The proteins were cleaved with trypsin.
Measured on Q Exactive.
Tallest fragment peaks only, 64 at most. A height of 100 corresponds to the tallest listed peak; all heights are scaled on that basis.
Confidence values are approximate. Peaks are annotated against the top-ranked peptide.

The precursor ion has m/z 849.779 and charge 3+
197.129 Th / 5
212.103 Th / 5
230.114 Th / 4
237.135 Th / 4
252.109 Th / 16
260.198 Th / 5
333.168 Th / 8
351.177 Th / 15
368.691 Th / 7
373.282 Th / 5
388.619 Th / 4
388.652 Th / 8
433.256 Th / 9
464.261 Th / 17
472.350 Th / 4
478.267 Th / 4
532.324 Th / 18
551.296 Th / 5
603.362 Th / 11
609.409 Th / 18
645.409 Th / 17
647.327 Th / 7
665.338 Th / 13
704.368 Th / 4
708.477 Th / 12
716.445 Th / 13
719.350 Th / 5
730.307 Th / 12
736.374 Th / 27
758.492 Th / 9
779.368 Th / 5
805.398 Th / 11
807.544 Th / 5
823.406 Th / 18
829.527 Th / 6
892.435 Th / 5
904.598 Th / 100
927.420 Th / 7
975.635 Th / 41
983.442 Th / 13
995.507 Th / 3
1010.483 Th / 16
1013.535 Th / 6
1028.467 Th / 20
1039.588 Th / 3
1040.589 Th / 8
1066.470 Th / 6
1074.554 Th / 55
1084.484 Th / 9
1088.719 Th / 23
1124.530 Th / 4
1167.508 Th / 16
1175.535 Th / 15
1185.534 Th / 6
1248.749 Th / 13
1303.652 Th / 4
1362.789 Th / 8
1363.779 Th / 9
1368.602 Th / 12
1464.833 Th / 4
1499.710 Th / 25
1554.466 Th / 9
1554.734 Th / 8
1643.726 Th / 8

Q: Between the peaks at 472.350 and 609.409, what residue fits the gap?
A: Between the peaks lies a gap of 137.059, matching histidine (H), for which the residue mass is 137.059.

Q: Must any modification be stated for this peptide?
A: Yes, modified as follows: carbamidomethylation on C9 and carbamidomethylation on C13.

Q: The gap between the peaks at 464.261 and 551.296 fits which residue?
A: Here the gap is 87.035, a match for serine (S) with its residue mass of 87.032.

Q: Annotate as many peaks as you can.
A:
197.129 → internal PV
237.135 → internal VH
252.109 → b_2
260.198 → y_2
333.168 → b_6++
351.177 → b_3
368.691 → b_7++
373.282 → y_3
433.256 → internal PVVH
464.261 → b_4
472.350 → y_4
532.324 → internal PVVHV
551.296 → b_5
609.409 → y_5
645.409 → internal PVVHVI
647.327 → b_6-H2O
665.338 → b_6
708.477 → y_6
719.350 → b_7-NH3
730.307 → b_13++
736.374 → b_7
805.398 → b_8-H2O
807.544 → y_7
823.406 → b_8
904.598 → y_8
975.635 → y_9
983.442 → b_9
1066.470 → b_10-H2O
1084.484 → b_10
1088.719 → y_10
1185.534 → b_11
1248.749 → y_11
1362.789 → y_12
1643.726 → b_15

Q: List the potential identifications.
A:
#1 HNVISNASC[Carbamidomethyl]TTNC[Carbamidomethyl]LAPVVHVILK: high, 99%

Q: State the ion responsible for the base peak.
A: The peak at m/z 904.598 is y_8: the last 8 residues (PVVHVILK), charge 1+.

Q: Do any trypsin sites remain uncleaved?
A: No missed cleavages.

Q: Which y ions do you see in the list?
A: y2, y3, y4, y5, y6, y7, y8, y9, y10, y11 and y12.